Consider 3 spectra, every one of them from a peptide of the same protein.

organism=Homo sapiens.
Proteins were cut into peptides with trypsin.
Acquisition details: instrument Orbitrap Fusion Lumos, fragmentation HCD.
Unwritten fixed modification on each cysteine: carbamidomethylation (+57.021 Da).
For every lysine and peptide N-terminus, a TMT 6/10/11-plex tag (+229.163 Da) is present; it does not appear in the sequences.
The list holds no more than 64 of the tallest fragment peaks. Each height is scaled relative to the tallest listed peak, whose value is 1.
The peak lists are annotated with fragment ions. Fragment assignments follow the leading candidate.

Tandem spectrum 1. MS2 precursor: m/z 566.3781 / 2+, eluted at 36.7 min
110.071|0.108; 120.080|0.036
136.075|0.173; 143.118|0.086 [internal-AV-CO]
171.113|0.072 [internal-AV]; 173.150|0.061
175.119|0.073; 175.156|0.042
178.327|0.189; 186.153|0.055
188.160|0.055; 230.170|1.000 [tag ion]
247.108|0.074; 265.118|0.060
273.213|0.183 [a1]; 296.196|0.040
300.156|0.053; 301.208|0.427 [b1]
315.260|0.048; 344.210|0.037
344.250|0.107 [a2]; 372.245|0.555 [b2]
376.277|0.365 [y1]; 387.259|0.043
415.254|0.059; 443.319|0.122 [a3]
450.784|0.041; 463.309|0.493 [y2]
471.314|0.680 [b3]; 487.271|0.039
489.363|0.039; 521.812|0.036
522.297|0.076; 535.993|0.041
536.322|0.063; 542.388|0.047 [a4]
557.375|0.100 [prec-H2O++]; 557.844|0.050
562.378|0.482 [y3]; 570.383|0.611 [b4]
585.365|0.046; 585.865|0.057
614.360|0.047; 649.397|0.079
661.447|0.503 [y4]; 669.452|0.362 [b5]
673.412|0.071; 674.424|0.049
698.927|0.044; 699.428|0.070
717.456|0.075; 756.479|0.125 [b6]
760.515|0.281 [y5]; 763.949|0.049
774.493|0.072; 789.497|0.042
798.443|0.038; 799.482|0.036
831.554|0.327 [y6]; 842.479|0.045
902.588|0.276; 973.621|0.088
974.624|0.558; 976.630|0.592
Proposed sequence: AAVVVSK
Confidence: 0.99

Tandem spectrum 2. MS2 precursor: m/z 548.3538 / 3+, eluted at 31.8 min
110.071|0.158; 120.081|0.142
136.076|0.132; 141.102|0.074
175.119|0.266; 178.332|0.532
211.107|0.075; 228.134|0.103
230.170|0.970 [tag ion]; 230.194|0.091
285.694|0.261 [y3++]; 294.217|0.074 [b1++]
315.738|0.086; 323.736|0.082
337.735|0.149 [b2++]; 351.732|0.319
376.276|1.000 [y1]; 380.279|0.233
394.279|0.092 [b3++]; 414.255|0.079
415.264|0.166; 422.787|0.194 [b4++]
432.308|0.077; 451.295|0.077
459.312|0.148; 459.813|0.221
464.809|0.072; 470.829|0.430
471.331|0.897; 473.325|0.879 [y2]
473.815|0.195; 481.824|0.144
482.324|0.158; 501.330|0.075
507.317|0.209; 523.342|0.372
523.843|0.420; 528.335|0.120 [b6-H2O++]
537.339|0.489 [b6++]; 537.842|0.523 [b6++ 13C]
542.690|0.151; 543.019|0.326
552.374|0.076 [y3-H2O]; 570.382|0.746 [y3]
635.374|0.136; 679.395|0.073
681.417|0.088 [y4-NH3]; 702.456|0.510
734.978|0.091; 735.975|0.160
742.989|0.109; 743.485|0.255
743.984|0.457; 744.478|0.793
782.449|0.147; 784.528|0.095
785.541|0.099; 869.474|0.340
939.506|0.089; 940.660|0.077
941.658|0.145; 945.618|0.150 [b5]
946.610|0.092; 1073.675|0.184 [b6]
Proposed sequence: KSLGTQPPK
Confidence: 0.99

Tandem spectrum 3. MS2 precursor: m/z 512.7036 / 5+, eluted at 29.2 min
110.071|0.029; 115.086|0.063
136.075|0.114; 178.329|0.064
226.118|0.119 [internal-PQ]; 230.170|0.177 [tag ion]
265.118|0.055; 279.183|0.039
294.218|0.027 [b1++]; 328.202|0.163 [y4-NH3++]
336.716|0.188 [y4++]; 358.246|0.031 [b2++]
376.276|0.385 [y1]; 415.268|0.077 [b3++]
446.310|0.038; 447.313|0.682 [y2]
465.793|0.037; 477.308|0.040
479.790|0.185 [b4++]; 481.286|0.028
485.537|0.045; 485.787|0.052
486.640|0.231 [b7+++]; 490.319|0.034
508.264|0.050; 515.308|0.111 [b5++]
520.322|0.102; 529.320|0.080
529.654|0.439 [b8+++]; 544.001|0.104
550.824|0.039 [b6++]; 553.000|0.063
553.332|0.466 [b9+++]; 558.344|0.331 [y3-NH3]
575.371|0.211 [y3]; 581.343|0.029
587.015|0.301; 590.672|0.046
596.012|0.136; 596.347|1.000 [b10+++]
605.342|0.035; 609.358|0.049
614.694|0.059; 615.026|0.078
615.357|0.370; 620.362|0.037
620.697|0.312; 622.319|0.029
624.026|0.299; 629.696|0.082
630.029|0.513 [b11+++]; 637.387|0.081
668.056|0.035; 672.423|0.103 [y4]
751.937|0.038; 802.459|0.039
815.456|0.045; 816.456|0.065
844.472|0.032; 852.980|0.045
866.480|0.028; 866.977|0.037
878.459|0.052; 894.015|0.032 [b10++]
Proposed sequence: KQNEAAKEAETPQAK
Confidence: 0.99

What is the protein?
Nucleolar and coiled-body phosphoprotein 1 (NOLC1, Q14978).

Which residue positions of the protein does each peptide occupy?
KSLGTQPPK (302-310), AAVVVSK (573-579), KQNEAAKEAETPQAK (587-601).

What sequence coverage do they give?
31 out of 699 residues (4%).